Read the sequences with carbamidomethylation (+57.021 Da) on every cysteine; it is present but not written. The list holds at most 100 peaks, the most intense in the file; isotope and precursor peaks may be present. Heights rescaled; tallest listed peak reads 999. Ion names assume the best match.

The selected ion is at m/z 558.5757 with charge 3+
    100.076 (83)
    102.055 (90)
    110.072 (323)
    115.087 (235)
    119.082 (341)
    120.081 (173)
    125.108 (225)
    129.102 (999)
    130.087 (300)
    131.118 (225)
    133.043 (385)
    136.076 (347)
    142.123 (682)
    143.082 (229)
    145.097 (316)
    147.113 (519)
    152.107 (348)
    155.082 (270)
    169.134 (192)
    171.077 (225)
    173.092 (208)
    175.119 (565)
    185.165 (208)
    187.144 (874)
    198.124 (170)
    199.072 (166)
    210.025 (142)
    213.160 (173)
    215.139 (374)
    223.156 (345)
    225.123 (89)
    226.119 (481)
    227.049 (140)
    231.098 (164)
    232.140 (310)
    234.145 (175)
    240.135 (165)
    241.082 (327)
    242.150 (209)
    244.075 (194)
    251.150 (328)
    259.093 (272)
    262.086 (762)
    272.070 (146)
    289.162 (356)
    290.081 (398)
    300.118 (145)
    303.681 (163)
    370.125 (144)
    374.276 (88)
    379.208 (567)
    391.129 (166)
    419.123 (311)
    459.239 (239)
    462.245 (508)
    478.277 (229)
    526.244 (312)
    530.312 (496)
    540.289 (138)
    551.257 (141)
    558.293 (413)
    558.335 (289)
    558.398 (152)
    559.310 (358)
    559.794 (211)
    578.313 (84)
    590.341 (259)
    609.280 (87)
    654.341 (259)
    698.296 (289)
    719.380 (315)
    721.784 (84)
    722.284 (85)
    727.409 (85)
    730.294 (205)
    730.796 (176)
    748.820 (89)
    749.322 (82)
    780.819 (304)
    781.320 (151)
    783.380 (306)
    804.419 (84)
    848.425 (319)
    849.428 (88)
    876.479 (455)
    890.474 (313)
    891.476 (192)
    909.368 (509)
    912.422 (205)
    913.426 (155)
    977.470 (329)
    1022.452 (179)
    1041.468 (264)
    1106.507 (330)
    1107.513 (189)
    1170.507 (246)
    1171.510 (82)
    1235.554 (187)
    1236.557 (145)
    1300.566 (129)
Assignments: imm. E = 102.055 | imm. F = 120.081 | imm. C(cam) = 133.043 | y(1)+ = 175.119 | a(2)+ = 187.144 | b(2)+ = 215.139 | y(2)+ = 232.140 | y(3)+ = 379.208 | internal-TCE = 391.129 | internal-CEE = 419.123 | y(4)-CH4SO+ = 462.245 | y(4)+ = 526.244 | y(5)-CH4SO+ = 590.341 | y(5)+ = 654.341 | y(11)-CH4SO++ = 698.296 | y(6)-CH4SO+ = 719.380 | y(11)++ = 730.294 | y(11)++ isotope = 730.796 | y(12)-CH4SO++ = 748.820 | y(12)-CH4SO++ isotope = 749.322 | y(12)++ = 780.819 | y(12)++ isotope = 781.320 | y(6)+ = 783.380 | y(7)-CH4SO+ = 848.425 | y(7)-CH4SO+ isotope = 849.428 | y(7)+ = 912.422 | y(7)+ isotope = 913.426 | y(8)-CH4SO+ = 977.470 | y(8)+ = 1041.468 | y(9)-CH4SO+ = 1106.507 | y(9)-CH4SO+ isotope = 1107.513 | y(9)+ = 1170.507 | y(9)+ isotope = 1171.510 | y(10)-CH4SO+ = 1235.554 | y(10)-CH4SO+ isotope = 1236.557
Proposed peptide: LTCEEEEEKM(+15.99)FGR (almost certain, 99%)
PTMs: oxidation on M10; Elemental formula: C68H108N18O27S2; Theoretical neutral mass: 1672.7073 Da; Share of listed intensity explained: 36%; Bond coverage: 11 of 12; Neutral mass: 1672.705 Da; Residues whose order the peaks leave open: C3-E4

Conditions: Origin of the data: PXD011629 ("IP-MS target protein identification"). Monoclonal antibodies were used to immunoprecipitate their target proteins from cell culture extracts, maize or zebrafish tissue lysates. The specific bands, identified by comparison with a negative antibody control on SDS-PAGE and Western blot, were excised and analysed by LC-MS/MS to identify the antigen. The sample: material: SDS-PAGE gel band of immunoprecipitate; treatment: immunoprecipitation with monoclonal antibody; extract: antibody pull-down, in-gel digest. Proteins were proteolysed with trypsin. Fragmentation method: HCD.